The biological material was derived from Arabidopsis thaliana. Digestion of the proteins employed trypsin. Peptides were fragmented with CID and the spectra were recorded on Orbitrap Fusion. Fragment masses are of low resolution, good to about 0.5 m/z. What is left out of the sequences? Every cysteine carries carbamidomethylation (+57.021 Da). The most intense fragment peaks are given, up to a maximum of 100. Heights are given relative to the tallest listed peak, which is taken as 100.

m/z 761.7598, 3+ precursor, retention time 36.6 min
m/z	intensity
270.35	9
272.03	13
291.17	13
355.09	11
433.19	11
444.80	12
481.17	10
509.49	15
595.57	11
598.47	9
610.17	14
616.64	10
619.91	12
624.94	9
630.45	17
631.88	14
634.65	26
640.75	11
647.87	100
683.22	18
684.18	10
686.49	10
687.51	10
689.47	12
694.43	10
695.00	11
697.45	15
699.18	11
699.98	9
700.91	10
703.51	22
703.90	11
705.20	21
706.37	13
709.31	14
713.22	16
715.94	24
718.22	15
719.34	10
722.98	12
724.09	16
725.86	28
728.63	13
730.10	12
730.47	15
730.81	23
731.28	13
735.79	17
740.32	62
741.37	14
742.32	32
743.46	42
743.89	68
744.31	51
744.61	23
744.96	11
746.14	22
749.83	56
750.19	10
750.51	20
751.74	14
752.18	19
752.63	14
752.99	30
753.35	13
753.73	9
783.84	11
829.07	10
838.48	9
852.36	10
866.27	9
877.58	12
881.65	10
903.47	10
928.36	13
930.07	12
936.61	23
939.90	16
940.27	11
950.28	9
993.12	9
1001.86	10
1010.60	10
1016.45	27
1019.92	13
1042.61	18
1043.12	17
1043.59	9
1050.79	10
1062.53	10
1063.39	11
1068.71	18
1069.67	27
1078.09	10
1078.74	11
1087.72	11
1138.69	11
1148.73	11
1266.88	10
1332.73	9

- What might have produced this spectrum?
  KAVLTNIQAEKAPQEVTSEVK 99%

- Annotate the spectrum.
  634.65	b12^2
740.32	b7
741.37	b7 13C
829.07	y15^2
936.61	y17^2
993.12	y18^2
1016.45	y9
1042.61	y19^2
1078.09	y20^2

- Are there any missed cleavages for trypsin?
  2 skipped, after K1 and K11.

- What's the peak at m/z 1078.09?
  m/z 1078.09: y20^2, the last 20 residues (AVLTNIQAEKAPQEVTSEVK), charge 2+.